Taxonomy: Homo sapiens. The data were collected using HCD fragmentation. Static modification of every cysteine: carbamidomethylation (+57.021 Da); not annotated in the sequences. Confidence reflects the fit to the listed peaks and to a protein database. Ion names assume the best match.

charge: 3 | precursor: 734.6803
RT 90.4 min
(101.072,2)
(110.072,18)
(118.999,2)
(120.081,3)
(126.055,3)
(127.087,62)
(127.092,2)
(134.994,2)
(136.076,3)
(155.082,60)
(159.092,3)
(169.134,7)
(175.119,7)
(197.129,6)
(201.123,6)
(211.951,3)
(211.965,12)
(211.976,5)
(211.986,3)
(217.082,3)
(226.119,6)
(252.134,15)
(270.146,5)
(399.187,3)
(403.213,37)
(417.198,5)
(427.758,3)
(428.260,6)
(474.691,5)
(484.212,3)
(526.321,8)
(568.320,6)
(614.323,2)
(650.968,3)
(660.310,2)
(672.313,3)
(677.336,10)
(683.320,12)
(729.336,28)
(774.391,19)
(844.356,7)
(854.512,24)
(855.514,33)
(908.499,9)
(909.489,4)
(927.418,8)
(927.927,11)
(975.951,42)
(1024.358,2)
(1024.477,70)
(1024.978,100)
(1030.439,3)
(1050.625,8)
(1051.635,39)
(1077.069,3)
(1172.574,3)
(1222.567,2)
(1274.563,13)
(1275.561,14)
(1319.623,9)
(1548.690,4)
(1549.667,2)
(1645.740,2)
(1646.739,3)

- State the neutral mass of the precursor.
  2201.019 Da. Working: subtract the proton mass 1.00728 from the m/z, then multiply by 3.

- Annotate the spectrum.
  y19++ 13C (1024.978), y19++ (1024.477), a2 (127.087), b2 (155.082), y18++ (975.951), y3 (403.213), y7 (729.336), b3 (252.134), y11 13C (1275.561), y11 (1274.563), y19+++ (683.320), y17++ 13C (927.927), y17++ (927.418), y8 (844.356), y1 (175.119), W immonium (159.092), b12 (1172.574), y18+++ (650.968), F immonium (120.081), y6 (672.313), y9 (1030.439)

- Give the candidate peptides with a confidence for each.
  GPPPPPRGGDPFWDGPGDPMR (prob. 0.99)